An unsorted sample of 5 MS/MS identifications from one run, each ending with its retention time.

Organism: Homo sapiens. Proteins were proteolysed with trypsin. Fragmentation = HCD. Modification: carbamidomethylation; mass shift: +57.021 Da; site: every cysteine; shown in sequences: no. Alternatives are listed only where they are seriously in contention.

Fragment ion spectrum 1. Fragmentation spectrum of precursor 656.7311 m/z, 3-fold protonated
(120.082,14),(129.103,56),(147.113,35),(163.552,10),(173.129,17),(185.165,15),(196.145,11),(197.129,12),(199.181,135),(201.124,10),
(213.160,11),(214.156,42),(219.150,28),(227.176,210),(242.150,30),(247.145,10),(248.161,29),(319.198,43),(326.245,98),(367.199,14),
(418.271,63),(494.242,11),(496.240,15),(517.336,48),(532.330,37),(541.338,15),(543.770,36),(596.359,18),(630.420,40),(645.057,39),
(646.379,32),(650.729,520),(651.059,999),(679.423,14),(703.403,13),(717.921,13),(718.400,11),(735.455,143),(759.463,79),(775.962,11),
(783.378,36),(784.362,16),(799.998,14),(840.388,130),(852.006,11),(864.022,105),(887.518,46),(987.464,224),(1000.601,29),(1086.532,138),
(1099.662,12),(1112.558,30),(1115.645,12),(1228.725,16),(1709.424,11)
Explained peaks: 147.113 is y1, 248.161 is y2, 319.198 is y3, 418.271 is y4, 517.336 is y5, 630.420 is y6, 759.463 is y7, 887.518 is y8, 1000.601 is y9, 1115.645 is y10, 1228.725 is y11, 735.455 is y13²⁺, 864.022 is y15²⁺, 242.150 is b2, 541.338 is b9²⁺, 775.962 is b13²⁺, 129.103 is y1-H2O, 201.124 is y4-NH3²⁺, 532.330 is b9-H2O²⁺, 596.359 is b10-H2O²⁺, 717.921 is b12-NH3²⁺, 852.006 is b15-H2O²⁺, 214.156 is a2, 650.729 is precursor-H2O³⁺, 651.059 is precursor-NH3³⁺, 185.165 is int(LV-CO), 213.160 is int(LV)
ID: QIEKLKLDLQELVVATK (confidence 99%)
RT (min): 51.3

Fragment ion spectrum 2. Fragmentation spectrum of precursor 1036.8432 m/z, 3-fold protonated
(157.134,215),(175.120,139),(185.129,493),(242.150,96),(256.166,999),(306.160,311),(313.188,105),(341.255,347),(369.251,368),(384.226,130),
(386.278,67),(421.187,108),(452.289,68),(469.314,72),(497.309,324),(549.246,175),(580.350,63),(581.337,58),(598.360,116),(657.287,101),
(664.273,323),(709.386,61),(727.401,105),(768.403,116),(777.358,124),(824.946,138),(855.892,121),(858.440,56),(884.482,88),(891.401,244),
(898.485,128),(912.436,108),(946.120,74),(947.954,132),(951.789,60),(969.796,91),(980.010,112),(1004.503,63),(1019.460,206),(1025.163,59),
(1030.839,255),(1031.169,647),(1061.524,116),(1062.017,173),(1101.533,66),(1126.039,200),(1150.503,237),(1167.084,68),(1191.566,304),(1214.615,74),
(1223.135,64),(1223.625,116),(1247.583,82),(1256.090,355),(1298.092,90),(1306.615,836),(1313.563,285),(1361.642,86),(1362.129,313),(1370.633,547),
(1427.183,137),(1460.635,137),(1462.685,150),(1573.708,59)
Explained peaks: 175.120 is y1, 306.160 is y2, 421.187 is y3, 549.246 is y4, 664.273 is y5, 777.358 is y6, 891.401 is y7, 1019.460 is y8, 1150.503 is y9, 1313.563 is y10, 657.287 is y10²⁺, 1460.635 is y11, 1573.708 is y12, 855.892 is y13²⁺, 912.436 is y14²⁺, 947.954 is y15²⁺, 1004.503 is y16²⁺, 1061.524 is y17²⁺, 1126.039 is y18²⁺, 1191.566 is y19²⁺, 1256.090 is y20²⁺, 1306.615 is y21²⁺, 1370.633 is y22²⁺, 1427.183 is y23²⁺, 951.789 is y23³⁺, 1462.685 is y24²⁺, 185.129 is b2, 256.166 is b3, 369.251 is b4, 497.309 is b5, 598.360 is b6, 727.401 is b7, 858.440 is b8, 1101.533 is b10, 1214.615 is b11, 768.403 is b14²⁺, 824.946 is b15²⁺, 898.485 is b16²⁺, 980.010 is b17²⁺, 1298.092 is y21-NH3²⁺, 1361.642 is y22-H2O²⁺, 1362.129 is y22-NH3²⁺, 580.350 is b6-H2O, 581.337 is b6-NH3, 709.386 is b7-H2O, 157.134 is a2, 341.255 is a4, 469.314 is a5, 1030.839 is precursor-H2O³⁺, 1031.169 is precursor-NH3³⁺, 242.150 is int(LQ), 313.188 is int(ALQ), 384.226 is int(AALQ), 1062.017 is y17²⁺ isotope
ID: LAALQTEMENLALHLFYMQNIDQDMR (confidence 99%)
RT (min): 58.2

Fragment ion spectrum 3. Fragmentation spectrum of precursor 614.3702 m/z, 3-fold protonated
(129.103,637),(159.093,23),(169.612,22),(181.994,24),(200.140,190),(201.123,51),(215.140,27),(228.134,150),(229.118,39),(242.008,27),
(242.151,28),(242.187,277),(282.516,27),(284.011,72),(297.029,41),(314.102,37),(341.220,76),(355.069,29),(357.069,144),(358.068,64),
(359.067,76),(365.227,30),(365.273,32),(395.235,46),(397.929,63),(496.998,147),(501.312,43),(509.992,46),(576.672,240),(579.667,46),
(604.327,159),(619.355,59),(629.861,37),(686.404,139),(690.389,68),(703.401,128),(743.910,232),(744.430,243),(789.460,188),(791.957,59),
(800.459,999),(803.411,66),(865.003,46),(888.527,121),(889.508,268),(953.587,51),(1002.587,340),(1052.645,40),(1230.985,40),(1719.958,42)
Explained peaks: 619.355 is y5, 690.389 is y6, 789.460 is y7, 395.235 is y7²⁺, 888.527 is y8, 501.312 is y9²⁺, 629.861 is y11²⁺, 686.404 is y12²⁺, 743.910 is y13²⁺, 800.459 is y14²⁺, 576.672 is y15³⁺, 242.187 is b2, 1052.645 is b9, 791.957 is y14-NH3²⁺
ID: LKLDLQELVVATKQSR (confidence 99%)
RT (min): 48.8

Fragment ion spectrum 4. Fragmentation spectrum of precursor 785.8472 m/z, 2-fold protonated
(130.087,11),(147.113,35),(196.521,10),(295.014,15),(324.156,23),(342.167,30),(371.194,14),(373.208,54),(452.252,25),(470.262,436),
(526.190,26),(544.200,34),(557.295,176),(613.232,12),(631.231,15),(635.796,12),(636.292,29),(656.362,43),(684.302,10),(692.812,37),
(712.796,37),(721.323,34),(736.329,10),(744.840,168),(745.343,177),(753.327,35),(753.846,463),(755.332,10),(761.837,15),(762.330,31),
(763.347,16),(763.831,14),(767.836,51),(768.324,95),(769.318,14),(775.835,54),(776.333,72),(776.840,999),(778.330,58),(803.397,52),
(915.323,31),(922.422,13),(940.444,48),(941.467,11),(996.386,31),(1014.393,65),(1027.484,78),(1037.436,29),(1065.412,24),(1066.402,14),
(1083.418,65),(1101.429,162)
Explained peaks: 147.113 is y1, 373.208 is y3, 470.262 is y4, 557.295 is y5, 656.362 is y6, 803.397 is y7, 1027.484 is y9, 635.796 is y11²⁺, 692.812 is y12²⁺, 721.323 is y13²⁺, 544.200 is b5, 631.231 is b6, 915.323 is b8, 1014.393 is b9, 1101.429 is b10, 712.796 is b13²⁺, 130.087 is y1-NH3, 452.252 is y4-H2O, 684.302 is y12-NH3²⁺, 526.190 is b5-H2O, 996.386 is b9-H2O, 1037.436 is b10-CH4SO, 1083.418 is b10-H2O, 753.846 is precursor-CH4SO²⁺, 776.840 is precursor-H2O²⁺, 324.156 is int(PPE)
ID: EGNNESHM[+15.9949]VSPPEK (confidence 99%)
RT (min): 24.7

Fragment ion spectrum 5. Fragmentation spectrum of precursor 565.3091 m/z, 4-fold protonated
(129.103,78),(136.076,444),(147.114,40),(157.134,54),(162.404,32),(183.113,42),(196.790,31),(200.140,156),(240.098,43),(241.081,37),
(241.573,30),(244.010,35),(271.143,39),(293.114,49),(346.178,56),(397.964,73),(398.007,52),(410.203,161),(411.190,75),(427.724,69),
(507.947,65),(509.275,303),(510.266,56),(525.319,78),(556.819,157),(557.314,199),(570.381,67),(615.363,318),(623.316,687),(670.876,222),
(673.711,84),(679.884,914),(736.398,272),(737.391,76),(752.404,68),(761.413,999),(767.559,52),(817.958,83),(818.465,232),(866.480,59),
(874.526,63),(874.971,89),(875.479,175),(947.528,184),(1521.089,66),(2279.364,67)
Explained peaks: 147.114 is y1, 525.319 is y4, 874.526 is y7, 615.363 is y10²⁺, 679.884 is y11²⁺, 761.413 is y12²⁺, 507.947 is y12³⁺, 817.958 is y13²⁺, 874.971 is y14²⁺, 241.081 is b2, 411.190 is b4, 737.391 is b7, 129.103 is y1-H2O, 557.314 is y9-NH3²⁺, 670.876 is y11-H2O²⁺, 752.404 is y12-H2O²⁺, 271.143 is int(GVN), 293.114 is int(YE), 136.076 is imm Y, 875.479 is y14²⁺ isotope
ID: [-17.0265]-QELGVNLYEVQQHLVHLQK (confidence 90%)
RT (min): 51.4